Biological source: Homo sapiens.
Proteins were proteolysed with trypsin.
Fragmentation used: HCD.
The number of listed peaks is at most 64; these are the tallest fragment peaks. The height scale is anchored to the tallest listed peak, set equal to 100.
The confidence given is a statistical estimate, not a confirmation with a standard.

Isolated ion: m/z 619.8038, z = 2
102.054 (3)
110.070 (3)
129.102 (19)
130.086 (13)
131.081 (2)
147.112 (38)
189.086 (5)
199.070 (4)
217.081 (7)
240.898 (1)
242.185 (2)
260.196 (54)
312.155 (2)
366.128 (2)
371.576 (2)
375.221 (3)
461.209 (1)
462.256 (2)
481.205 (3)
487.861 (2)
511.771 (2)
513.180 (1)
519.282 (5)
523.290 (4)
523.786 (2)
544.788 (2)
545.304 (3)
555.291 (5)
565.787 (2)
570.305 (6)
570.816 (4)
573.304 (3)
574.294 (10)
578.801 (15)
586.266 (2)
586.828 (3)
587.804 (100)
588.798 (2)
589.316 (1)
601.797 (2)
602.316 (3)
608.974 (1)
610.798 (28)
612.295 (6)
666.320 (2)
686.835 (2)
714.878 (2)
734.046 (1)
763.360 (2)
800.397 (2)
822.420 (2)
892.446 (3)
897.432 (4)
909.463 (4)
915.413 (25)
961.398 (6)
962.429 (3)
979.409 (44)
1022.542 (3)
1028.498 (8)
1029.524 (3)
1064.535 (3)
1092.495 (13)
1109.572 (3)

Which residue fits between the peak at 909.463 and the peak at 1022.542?
The peaks are 113.079 apart, matching leucine or isoleucine (L/I) with residue mass 113.084.

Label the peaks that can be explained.
147.112 y1 +K
260.196 y2 +L
375.221 y3 +D
462.256 y4 +S
519.282 y5 +G
666.320 y6 +M(ox)
822.420 y7 +R
909.463 y8 +S
1022.542 y9 +L
511.771 y9^2
1109.572 y10 +S
555.291 y10^2
217.081 b2 +ES
573.304 b5 +LSR
979.409 b9
1092.495 b10 +L
129.102 y1-H2O
130.086 y1-NH3
602.316 y6-CH4SO
523.290 y10-CH4SO^2
199.070 b2-H2O
312.155 b3-H2O
800.397 b8-CH4SO
961.398 b9-H2O
481.205 b9-H2O^2
102.054 a1
189.086 a2
545.304 a5
610.798 parent-H2O^2

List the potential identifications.
* ESLSRM(ox)GSDLK | almost certain

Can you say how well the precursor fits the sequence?
The calculated value is m/z 619.8059, and the resulting error is -3.4 ppm.

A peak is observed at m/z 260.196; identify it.
Ion: y2. m/z: 260.196. Corresponds to the last 2 residues (LK), charge 1+.

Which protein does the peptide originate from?
SEC23-interacting protein (SEC23IP, Q9Y6Y8), residues 861 to 871.

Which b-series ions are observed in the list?
b2, b5, b9 and b10.